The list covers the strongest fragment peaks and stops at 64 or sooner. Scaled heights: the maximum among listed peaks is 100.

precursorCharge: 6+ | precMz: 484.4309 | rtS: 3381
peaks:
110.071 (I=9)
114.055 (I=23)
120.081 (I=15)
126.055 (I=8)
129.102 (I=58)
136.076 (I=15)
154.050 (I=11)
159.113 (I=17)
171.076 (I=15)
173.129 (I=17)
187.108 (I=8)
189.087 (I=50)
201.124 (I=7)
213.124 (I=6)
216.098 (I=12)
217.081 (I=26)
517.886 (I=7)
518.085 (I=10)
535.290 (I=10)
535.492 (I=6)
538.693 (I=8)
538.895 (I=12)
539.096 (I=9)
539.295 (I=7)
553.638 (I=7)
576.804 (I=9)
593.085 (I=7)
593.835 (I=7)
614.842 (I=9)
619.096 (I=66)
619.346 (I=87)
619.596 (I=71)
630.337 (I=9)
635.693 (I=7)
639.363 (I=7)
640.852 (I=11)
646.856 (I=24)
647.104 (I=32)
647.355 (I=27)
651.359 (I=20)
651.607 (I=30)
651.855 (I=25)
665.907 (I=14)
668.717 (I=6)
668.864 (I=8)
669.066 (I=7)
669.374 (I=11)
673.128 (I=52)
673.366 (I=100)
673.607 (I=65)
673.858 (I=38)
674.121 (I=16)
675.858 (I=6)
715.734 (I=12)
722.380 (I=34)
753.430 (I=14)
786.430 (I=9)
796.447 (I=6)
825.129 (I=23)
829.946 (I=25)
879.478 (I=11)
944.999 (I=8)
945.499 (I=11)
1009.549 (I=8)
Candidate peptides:
  [Acetyl]-AVSESQLKKMVSKYKYRDLTVRET | near certain
Modifications: acetylation on the N-terminus
Elemental formula: C127H213N35O40S
Error: -0.4 ppm
Intensity explained: 17%
Bond coverage: 12 of 23
Protein: Tumor susceptibility gene 101 protein (TSG101, Q99816)
Protein positions: 2-25
Taxon: Homo sapiens
Order taken from the database: S3-E4, S5-Q6, Y16-T24
Assignments: 722.380 = y11²⁺, 829.946 = y13²⁺, 825.129 = y20³⁺, 114.055 = b1, 136.076 = Imm-Y, 753.430 = y18³⁺, 715.734 = y17³⁺, 640.852 = y10²⁺, 945.499 = y15²⁺ M+1, 879.478 = y14²⁺, 576.804 = y9²⁺, 786.430 = y12²⁺, 630.337 = y15³⁺, 944.999 = y15²⁺, 553.638 = y13³⁺, 213.124 = b2

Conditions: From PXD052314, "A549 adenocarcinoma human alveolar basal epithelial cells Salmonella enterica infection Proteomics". Species in the dataset: Escherichia coli and Homo sapiens. Experimental condition: strain: A549; material: cells. These are peptides measured without any protease digest. Setup: Orbitrap Exploris 480, HCD.